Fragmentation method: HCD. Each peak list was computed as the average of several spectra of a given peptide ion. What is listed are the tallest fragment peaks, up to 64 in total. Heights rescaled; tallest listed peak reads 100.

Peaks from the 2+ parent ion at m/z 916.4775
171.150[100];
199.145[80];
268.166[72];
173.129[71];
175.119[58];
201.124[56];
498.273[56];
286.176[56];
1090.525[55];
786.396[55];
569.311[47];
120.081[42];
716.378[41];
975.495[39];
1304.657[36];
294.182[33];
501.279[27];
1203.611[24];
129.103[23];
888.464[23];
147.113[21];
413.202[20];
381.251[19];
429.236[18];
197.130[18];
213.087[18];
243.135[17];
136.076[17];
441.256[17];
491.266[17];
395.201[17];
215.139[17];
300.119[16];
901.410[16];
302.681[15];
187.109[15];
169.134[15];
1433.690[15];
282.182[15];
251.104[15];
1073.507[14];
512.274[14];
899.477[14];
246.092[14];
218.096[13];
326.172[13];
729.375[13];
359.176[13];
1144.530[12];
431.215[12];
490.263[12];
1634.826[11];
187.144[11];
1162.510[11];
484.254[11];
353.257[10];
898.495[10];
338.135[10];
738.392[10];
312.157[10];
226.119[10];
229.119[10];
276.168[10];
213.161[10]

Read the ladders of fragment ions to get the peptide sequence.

With m/z 916.4775 and charge 2+, the precursor has a neutral mass of 1830.940 Da.

y series from the C-terminal end, starting value H2O + H+ (19.018):
y1 147.113: +128.095 = K
y2 294.182: +147.069 = F
y4 498.273: +204.091 = a gap, perhaps F + G
y5 569.311: +71.038 = A
y6 716.378: +147.067 = F
y8 888.464: +172.086 = a gap, perhaps A + T
y9 975.495: +87.031 = S
y10 1090.525: +115.030 = D
y11 1203.611: +113.086 = L/I
y12 1304.657: +101.046 = T
y13 1433.690: +129.033 = E
From: last y ion; to: whole peptide (MH+); difference: 398.26 = residues left unassigned

b ladder as read from the N-terminus, with a proton (1.007) as the base:
b2 199.145: +198.138 = perhaps V + V
b3 286.176: +87.031 = S

The complement of y 1433.690 lies 113.09 from b 286.176: L/I

These singly charged ions give only part of the sequence: <gap 198.138>SLETLDS<gap 172.086>FA<gap 204.091>FK. L stands for leucine or isoleucine, which have the same mass.

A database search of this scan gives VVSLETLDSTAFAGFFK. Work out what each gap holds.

198.138: VV, 198.137 by calculation
172.086: TA, 172.085 by calculation
204.091: GF, 204.090 by calculation
Total: 1830.940 Da calculated, 1830.940 Da from the precursor.

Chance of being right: 99%
Interpreted peaks: 120.08 = imm(F) | 129.10 = y1-H2O | 147.11 = y1 | 171.15 = a2 | 173.13 = internal-SL-CO | 187.11 = internal-VS | 187.14 = internal-TL-CO | 197.13 = internal-TL-H2O | 199.15 = b2 | 201.12 = internal-SL | 215.14 = internal-TL | 229.12 = internal-LD | 243.14 = internal-LE | 268.17 = b3-H2O | 276.17 = y2-H2O | 286.18 = b3 | 294.18 = y2 | 381.25 = b4-H2O | 429.24 = internal-VSLE | 431.22 = internal-SLET | 498.27 = y4 | 569.31 = y5 | 716.38 = y6 | 888.46 = y8 | 975.50 = y9 | 1073.51 = y10-NH3 | 1090.53 = y10 | 1203.61 = y11 | 1304.66 = y12 | 1433.69 = y13